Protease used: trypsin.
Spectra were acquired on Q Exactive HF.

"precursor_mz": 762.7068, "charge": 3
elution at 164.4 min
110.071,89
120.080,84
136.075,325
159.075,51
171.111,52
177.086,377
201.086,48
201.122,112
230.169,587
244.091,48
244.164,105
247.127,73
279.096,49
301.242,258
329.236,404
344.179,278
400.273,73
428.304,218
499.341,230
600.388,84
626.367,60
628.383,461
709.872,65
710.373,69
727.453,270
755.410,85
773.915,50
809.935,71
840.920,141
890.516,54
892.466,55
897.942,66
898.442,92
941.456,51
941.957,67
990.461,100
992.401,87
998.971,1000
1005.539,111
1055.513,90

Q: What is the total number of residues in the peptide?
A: Number of residues: 18.

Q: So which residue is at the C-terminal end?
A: Alanine, written A.

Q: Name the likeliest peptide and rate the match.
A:
#1 (+229.16)-VVAEVYDQERFDNSDLSA: near certain

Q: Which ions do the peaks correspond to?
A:
998.971,b15²⁺
230.169,whole tag
628.383,b4
329.236,b1
177.086,y2
136.075,immonium Y
727.453,b5
301.242,a1
499.341,b3
428.304,b2
840.920,b12²⁺
201.122,internal LS
1005.539,b7
990.461,b15-NH3²⁺
898.442,b13²⁺ iso1
1055.513,b16²⁺
120.080,immonium F
600.388,a4
710.373,b10²⁺ iso1
941.957,b14²⁺ iso1
897.942,b13²⁺
709.872,b10²⁺
890.516,b6
171.111,internal VA
941.456,b14²⁺
159.075,y2-H2O
279.096,internal YD
201.086,internal AE
244.091,internal DQ

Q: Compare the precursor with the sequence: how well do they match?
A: m/z (calc) = 762.7078; error = -1.3 ppm.